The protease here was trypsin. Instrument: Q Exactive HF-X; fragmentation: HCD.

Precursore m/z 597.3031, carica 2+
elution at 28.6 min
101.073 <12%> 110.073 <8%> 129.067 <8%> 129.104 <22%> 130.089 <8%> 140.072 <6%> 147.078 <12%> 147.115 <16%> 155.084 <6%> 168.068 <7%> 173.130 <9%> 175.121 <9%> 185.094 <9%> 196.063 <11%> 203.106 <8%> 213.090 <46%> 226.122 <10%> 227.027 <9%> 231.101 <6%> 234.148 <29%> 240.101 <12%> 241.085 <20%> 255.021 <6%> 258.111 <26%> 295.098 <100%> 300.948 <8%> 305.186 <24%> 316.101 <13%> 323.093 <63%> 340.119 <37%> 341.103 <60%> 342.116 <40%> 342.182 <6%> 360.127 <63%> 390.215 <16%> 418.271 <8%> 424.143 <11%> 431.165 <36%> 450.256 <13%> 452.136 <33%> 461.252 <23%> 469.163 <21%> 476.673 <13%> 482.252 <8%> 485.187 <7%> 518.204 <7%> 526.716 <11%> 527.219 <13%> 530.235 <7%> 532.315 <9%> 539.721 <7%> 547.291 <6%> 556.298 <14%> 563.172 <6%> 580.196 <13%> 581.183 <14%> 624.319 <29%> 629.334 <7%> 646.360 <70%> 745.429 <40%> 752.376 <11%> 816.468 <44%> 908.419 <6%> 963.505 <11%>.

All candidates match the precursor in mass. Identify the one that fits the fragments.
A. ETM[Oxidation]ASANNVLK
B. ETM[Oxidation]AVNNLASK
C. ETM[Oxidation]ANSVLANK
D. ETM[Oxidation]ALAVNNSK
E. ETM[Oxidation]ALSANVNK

B.

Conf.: 99%
Fragment assignments: [(129.104, "y1-H2O"), (130.089, "y1-NH3"), (147.115, "y1"), (203.106, "a2"), (213.090, "b2-H2O"), (231.101, "b2"), (234.148, "y2"), (305.186, "y3"), (342.182, "internal NNL"), (360.127, "b3-H2O"), (418.271, "y4"), (431.165, "b4-H2O"), (450.256, "y9-CH4SO++"), (482.252, "y9++"), (530.235, "b5-H2O"), (532.315, "y5"), (629.334, "y6-NH3"), (646.360, "y6"), (745.429, "y7"), (816.468, "y8"), (963.505, "y9")]